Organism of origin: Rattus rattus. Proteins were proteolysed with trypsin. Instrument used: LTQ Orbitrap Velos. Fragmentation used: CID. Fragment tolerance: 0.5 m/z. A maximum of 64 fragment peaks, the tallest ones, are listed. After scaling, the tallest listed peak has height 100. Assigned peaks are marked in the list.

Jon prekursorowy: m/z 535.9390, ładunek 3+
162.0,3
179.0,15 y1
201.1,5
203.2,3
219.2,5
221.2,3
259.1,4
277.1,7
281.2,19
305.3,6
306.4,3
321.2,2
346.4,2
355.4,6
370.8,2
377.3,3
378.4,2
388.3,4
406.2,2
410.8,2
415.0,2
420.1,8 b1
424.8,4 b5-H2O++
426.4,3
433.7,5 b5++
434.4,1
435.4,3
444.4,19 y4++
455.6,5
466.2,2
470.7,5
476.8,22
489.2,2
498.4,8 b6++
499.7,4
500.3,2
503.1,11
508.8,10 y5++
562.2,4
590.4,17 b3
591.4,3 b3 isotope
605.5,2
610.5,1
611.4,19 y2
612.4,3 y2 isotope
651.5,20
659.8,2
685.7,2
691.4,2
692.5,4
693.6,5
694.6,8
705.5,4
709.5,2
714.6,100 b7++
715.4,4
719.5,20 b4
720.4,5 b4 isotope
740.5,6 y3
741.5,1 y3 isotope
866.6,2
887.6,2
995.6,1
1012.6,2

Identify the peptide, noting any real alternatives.
[iTRAQ8plex]-DGLEM[Oxidation]EK[iTRAQ8plex]C[Carbamidomethyl]
Certainty: 99%